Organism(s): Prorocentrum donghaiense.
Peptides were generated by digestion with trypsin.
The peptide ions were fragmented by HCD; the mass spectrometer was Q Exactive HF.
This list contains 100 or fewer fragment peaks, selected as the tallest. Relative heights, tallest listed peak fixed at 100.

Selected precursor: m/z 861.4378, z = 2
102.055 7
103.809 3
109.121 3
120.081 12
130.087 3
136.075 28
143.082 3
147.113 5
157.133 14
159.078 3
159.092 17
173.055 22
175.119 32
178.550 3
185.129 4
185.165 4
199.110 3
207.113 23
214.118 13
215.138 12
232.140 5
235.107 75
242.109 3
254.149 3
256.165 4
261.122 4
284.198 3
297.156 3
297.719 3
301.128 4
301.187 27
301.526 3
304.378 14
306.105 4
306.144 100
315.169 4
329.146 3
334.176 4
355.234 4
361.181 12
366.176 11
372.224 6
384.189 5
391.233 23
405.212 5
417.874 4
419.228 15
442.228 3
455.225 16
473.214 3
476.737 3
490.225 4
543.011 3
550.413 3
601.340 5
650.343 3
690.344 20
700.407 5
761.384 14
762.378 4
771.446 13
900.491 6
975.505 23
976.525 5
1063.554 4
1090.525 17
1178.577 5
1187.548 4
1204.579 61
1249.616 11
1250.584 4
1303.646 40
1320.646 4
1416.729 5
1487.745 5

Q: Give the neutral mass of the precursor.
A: M = (m/z − 1.00728) × 2 = 1720.861 Da.

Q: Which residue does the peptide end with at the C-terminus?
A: That is arginine (R).

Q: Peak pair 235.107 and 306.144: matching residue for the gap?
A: The match is alanine (A): gap 71.037, residue mass 71.037.

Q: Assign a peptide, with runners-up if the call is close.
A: YAAIVNDLTASIEADR (0.99)

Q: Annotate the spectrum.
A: 175.119: y1, 361.181: y3, 490.225: y4, 690.344: y6, 761.384: y7, 975.505: y9, 1204.579: y11, 1303.646: y12, 1416.729: y13, 235.107: b2, 306.144: b3, 419.228: b4, 1187.548: y11-NH3, 207.113: a2, 391.233: a4, 143.082: internal AA, 157.133: internal AI-CO, 185.129: internal AI, 214.118: internal VN, 215.138: internal LT, 256.165: internal AAI, 284.198: internal AIV, 329.146: internal VND, 355.234: internal AAIV, 442.228: internal IVND, 102.055: Imm-E, 136.075: Imm-Y